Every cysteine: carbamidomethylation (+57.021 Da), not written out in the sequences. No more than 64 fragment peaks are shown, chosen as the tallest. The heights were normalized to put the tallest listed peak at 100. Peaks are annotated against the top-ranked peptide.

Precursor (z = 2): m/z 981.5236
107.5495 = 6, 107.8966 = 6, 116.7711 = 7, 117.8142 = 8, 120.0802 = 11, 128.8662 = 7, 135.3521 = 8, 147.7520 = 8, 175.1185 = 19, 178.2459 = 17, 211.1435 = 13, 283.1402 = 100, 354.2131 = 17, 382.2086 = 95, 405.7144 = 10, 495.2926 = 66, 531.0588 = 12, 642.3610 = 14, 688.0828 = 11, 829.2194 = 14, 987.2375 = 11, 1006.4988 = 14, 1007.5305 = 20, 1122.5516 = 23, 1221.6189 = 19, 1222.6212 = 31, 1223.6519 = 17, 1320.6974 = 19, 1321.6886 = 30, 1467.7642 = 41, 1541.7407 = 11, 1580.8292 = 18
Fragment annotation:
m/z 175.1185: y1
m/z 1007.5305: y9
m/z 1122.5516: y10
m/z 1221.6189: y11
m/z 1320.6974: y12
m/z 1467.7642: y13
m/z 1580.8292: y14
m/z 283.1402: b3
m/z 382.2086: b4
m/z 495.2926: b5
m/z 642.3610: b6
m/z 354.2131: a4
m/z 120.0802: Imm-F
Best candidate: (+26)-AGQVLFVVDNAVYQSAVR [tentative]
Measured neutral mass: 1961.033 Da

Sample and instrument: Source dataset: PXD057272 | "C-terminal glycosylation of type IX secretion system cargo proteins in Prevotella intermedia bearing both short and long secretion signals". The origin of the sample is Prevotella intermedia ATCC 25611 = DSM 20706. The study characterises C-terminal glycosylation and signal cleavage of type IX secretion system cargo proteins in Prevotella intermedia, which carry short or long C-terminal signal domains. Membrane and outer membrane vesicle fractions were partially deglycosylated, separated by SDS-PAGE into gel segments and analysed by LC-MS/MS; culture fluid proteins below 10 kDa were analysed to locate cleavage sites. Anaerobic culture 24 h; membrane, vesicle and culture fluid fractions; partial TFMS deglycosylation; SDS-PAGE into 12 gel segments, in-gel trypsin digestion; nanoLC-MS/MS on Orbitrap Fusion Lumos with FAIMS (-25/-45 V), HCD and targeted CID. The sample: strain: ATCC 25611; medium: brain-heart infusion and tryptic soy broth with hemin, vitamin K and cysteine; time: 24 h growth. enzyme=trypsin. Measured on Orbitrap Fusion Lumos.